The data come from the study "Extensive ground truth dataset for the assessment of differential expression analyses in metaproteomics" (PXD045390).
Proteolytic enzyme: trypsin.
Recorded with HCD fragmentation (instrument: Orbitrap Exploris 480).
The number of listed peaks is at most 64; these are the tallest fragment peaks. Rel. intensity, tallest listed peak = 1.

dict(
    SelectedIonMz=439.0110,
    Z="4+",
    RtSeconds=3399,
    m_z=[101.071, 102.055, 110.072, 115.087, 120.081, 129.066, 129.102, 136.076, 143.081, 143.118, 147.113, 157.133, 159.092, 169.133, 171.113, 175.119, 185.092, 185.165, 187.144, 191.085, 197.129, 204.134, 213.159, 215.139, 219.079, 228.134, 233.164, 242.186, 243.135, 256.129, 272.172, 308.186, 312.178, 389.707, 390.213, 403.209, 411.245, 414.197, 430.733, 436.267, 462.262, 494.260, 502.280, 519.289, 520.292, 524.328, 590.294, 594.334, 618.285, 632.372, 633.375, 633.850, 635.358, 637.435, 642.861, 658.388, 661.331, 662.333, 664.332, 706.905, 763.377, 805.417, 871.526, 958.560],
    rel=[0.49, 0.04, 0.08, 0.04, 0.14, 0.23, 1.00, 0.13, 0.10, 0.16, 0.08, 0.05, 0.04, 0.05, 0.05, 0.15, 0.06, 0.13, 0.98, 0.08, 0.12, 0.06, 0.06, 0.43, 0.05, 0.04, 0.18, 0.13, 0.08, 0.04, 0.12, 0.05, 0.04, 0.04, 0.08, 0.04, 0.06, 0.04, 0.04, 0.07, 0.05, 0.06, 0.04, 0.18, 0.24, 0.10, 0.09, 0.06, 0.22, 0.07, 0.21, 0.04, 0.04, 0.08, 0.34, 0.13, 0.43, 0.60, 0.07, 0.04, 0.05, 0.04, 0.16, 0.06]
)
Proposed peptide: GAVLKPSAASPHLLVHR (0.99)
Mods: none
Calculated monoisotopic mass: 1752.0159 Da
Error: -0.6 ppm
Matched intensity: 22%
Bonds covered: 11 of 16
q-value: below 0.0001
Peak labels: 101.07 = a2 | 110.07 = Imm-H | 129.07 = b2 | 175.12 = y1 | 228.13 = b3 | 256.13 = internal-PSA | 312.18 = y2 | 411.25 = y3 | 414.20 = internal-PSAAS | 436.27 = y7^2 | 524.33 = y4 | 594.33 = y11^2 | 633.85 = y12-18^2 | 642.86 = y12^2 | 706.91 = y13^2 | 871.53 = y7 | 958.56 = y8